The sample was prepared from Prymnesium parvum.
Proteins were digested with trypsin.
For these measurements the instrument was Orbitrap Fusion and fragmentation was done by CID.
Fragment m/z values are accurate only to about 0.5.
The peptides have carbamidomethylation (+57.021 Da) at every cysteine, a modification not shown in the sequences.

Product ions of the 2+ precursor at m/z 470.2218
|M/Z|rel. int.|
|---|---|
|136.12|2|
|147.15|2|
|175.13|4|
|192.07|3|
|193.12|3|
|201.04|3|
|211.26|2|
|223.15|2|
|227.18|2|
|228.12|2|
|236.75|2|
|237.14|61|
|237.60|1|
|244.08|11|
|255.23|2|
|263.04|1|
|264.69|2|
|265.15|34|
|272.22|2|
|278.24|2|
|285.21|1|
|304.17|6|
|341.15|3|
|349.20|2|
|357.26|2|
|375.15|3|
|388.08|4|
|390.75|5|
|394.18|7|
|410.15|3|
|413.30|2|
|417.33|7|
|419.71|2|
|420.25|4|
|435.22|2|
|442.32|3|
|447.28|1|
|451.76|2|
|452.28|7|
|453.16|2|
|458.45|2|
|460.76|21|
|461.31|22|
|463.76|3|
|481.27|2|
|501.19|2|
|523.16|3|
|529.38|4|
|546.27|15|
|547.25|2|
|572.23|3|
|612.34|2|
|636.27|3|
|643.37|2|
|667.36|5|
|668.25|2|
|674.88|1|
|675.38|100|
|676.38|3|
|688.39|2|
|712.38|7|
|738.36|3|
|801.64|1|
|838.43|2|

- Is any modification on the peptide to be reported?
  Modifications to report: none.

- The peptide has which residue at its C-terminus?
  Arginine, i.e. R.

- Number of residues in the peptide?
  Number of residues: 7.

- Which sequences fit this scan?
  TYEEIER
ID confidence: firm

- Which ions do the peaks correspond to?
  175.13,y1
237.14,a2
265.15,b2
304.17,y2
394.18,b3
417.33,y3
461.31,parent-H2O(2+)
523.16,b4
529.38,y4-NH3
546.27,y4
547.25,y4 iso1
636.27,b5
675.38,y5
676.38,y5 iso1

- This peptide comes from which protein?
  Matrin-type domain-containing protein (AB1Y20_013975, A0AB34II01), residues 354 to 360.

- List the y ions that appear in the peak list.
  y1, y2, y3, y4 and y5.